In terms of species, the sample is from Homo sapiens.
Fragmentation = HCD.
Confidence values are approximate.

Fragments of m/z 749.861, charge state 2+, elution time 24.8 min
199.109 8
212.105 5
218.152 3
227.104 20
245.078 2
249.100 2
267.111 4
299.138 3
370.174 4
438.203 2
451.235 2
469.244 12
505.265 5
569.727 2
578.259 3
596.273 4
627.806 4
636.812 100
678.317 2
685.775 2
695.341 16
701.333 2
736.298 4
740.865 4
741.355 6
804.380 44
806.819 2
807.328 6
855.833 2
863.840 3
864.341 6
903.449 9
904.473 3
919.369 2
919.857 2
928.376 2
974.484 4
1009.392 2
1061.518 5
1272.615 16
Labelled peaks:
a(2) 199.109
int. PN 212.105
y(2) 218.152
b(2) 227.104
int. PNS 299.138
int. PNSA 370.174
b(4) 438.203
int. PNSAV 469.244
y(5) 505.265
b(6)-18 578.259
b(6) 596.273
y(13)-18^2+ 627.806
y(13)^2+ 636.812
b(7)-17 678.317
b(7) 695.341
y(14)^2+ 701.333
y(8) 804.380
y(9) 903.449
y(10) 974.484
y(11) 1061.518
y(13) 1272.615
Sequences that fit:
1. PEPNSAVPSDGTEAK	very high, 99%
Monoisotopic mass: 1497.6947 Da | Share of listed intensity explained: 83% | Protein match: B-cell CLL/lymphoma 7 protein family member A (BCL7A, Q4VC05) | Taxon: Homo sapiens